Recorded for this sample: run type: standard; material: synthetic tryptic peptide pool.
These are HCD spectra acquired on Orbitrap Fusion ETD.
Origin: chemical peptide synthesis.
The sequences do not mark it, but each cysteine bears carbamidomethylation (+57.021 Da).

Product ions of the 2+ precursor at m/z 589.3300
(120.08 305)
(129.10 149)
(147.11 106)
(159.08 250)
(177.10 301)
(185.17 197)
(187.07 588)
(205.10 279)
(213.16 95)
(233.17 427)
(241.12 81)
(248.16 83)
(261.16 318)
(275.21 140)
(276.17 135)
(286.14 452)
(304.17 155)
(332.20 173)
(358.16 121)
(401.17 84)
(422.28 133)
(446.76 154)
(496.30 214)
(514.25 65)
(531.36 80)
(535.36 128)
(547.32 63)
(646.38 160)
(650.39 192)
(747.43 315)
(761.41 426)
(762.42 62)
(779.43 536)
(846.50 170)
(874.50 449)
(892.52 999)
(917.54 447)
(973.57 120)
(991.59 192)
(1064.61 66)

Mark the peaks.
120.08: imm F
129.10: y1-H2O
147.11: y1
159.08: a2
185.17: int VL-CO
187.07: b2
213.16: int VL
233.17: int IF-CO
261.16: int IF
275.21: y2
276.17: int FK
286.14: b3
358.16: int LED
422.28: y3
446.76: y7++
496.30: y8++
535.36: y4
650.39: y5
779.43: y6
892.52: y7
991.59: y8

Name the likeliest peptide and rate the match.
DAVLEDIFKK
Conf.: firm
Alternative assignments: -

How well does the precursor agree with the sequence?
theoretical_mz=589.3268; error=+5.4 ppm.

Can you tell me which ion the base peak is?
The ion observed at m/z 892.52 is y7. It represents the last 7 residues (LEDIFKK), charge 1+.

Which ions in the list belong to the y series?
y1, y2, y3, y4, y5, y6, y7 and y8.